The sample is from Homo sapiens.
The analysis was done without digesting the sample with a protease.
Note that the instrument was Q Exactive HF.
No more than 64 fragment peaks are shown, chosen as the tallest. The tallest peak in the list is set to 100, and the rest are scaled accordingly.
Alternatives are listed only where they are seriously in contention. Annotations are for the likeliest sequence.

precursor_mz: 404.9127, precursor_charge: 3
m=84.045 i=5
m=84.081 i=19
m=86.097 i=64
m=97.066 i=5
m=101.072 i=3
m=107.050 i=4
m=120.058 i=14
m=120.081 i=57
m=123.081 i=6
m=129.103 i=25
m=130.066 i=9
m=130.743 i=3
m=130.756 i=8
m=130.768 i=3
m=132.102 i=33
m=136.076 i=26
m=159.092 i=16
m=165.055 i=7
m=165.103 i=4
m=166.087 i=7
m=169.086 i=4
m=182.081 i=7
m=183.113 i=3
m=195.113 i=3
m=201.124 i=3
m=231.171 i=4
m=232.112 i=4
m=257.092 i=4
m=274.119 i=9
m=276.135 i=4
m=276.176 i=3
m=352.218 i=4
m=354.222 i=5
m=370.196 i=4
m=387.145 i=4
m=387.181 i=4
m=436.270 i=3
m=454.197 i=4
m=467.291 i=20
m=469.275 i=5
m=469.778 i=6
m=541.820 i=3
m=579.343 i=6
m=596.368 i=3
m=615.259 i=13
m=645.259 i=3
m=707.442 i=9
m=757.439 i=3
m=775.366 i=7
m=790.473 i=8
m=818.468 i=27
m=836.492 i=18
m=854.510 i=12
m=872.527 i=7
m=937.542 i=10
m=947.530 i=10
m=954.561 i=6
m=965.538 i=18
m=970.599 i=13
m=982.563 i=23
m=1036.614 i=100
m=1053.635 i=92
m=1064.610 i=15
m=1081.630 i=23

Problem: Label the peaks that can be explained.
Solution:
mz,ion
132.102,y1 +L
231.171,y2 +V
579.343,b4
707.442,b5 +K
354.222,b5++
854.510,b6 +F
982.563,b7 +Q
1081.630,b8 +V
836.492,b6-H2O
965.538,b7-NH3
1064.610,b8-NH3
1053.635,a8
84.045,imm. Q-NH3
84.081,imm. K-NH3
86.097,imm. L/I
101.072,imm. Q
120.081,imm. F

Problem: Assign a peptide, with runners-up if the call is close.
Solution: RKFFKFQVL
Certainty: confident